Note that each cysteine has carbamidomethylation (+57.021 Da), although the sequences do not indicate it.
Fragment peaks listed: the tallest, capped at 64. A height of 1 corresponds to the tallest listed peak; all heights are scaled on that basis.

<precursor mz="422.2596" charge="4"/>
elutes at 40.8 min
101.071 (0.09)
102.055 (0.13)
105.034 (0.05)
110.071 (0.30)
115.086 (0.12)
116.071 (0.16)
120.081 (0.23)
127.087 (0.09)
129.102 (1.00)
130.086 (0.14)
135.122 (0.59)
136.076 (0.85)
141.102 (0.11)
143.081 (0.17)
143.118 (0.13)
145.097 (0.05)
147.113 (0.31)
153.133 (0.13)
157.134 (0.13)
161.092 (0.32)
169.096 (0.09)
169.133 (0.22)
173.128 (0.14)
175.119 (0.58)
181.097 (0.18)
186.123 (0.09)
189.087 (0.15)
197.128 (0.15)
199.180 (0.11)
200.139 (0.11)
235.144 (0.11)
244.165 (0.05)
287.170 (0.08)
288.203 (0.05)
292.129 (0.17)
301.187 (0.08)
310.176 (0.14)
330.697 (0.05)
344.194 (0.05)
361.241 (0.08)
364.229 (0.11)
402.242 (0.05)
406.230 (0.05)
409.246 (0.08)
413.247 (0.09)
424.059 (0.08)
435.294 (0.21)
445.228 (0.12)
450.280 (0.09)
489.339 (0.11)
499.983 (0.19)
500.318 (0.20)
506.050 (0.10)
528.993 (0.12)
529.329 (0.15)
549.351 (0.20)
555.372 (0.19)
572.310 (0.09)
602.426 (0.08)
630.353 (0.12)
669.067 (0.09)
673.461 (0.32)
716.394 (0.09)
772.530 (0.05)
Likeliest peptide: TSSGKKEVPVAIKTLK
Confidence: 99%
Alternative assignments: -
Elemental formula: C75H136N20O23
Calculated monoisotopic mass: 1685.0087 Da
Precursor error: +0.3 ppm
Bond coverage: 10 of 15
Neutral mass: 1685.009 Da
Stretches of unproven order: S3-K6, E7-V8, T14-L15
Fragment annotation: [(147.113, "y1"), (361.241, "y3"), (489.339, "y4"), (602.426, "y5"), (673.461, "y6"), (772.530, "y7"), (435.294, "y8²⁺"), (549.351, "y10²⁺"), (499.983, "y14³⁺"), (528.993, "y15³⁺"), (189.087, "b2"), (129.102, "y1-H2O"), (130.086, "y1-NH3"), (161.092, "a2"), (102.055, "imm. E"), (500.318, "y14³⁺ 13C"), (529.329, "y15³⁺ 13C")]

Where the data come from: Organism(s): Homo sapiens. Peptides were produced with trypsin as the protease. Which fragmentation method? HCD.